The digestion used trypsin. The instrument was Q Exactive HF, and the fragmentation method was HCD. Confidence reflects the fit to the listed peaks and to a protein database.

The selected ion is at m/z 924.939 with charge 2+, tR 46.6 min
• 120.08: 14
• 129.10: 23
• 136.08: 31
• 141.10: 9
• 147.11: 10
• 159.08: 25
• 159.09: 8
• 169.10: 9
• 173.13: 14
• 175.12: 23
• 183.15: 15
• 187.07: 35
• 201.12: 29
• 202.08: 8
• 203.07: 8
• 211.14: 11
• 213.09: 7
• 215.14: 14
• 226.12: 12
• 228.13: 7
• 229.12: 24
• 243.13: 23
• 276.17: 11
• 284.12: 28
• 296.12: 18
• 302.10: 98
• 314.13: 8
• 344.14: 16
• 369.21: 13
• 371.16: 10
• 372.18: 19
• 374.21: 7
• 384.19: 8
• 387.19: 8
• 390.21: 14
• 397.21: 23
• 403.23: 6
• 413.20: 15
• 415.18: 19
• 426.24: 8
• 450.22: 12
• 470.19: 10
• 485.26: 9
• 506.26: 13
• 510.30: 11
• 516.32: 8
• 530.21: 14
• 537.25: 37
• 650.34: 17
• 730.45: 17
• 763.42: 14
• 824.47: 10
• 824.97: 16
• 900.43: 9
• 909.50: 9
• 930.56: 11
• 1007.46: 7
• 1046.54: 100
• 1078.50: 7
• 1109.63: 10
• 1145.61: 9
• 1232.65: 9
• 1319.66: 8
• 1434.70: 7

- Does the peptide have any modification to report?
  No, none.

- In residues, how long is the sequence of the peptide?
  18 residues long.

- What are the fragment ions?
  147.11: y1, 450.22: y4, 537.25: y5, 650.34: y6, 763.42: y7, 1046.54: y10, 1145.61: y11, 1232.65: y12, 1319.66: y13, 1434.70: y14, 187.07: b2, 302.10: b3, 415.18: b4, 530.21: b5, 129.10: y1-H2O, 159.08: a2, 387.19: a4, 284.12: internal PAD, 344.14: internal DLD, 397.21: internal PADI

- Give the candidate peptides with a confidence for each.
  DADLDSSVPADIISSTDK
Confidence in the match: firm, 99%

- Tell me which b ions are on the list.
  b2, b3, b4 and b5.